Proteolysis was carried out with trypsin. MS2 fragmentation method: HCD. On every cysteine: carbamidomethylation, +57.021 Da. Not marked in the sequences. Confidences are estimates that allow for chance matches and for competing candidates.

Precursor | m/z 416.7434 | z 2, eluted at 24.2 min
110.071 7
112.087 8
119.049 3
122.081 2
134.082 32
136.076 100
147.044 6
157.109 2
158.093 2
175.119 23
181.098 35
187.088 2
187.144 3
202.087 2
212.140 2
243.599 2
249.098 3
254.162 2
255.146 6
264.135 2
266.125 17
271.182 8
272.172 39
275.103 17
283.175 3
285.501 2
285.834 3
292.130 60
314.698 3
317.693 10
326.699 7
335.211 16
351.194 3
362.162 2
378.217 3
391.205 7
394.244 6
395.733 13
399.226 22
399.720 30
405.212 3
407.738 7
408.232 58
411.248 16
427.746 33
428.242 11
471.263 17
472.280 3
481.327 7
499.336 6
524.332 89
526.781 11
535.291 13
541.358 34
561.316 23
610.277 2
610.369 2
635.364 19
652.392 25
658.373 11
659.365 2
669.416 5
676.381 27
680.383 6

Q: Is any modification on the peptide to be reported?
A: No, none to report.

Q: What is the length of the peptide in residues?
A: 6 residues.

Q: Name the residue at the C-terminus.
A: R, arginine.

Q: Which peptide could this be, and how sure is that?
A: YQLRPR - 0.95

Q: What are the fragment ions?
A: 112.087: Imm-R-NH3; 136.076: Imm-Y; 157.109: y1-H2O; 158.093: y1-NH3; 175.119: y1; 254.162: y2-H2O; 255.146: y2-NH3; 264.135: a2; 271.182: y4++; 272.172: y2; 275.103: b2-NH3; 292.130: b2; 326.699: y5-NH3++; 335.211: y5++; 405.212: b3; 407.738: precursor-H2O++; 408.232: precursor-NH3++; 411.248: y3-NH3; 524.332: y4-NH3; 541.358: y4; 561.316: b4; 652.392: y5-NH3; 658.373: b5; 669.416: y5

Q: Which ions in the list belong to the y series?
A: y1, y2, y4 and y5.

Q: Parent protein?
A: Zinc phosphodiesterase ELAC protein 2 (ELAC2, Q9BQ52), residues 425 to 430.

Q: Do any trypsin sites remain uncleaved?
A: No missed sites.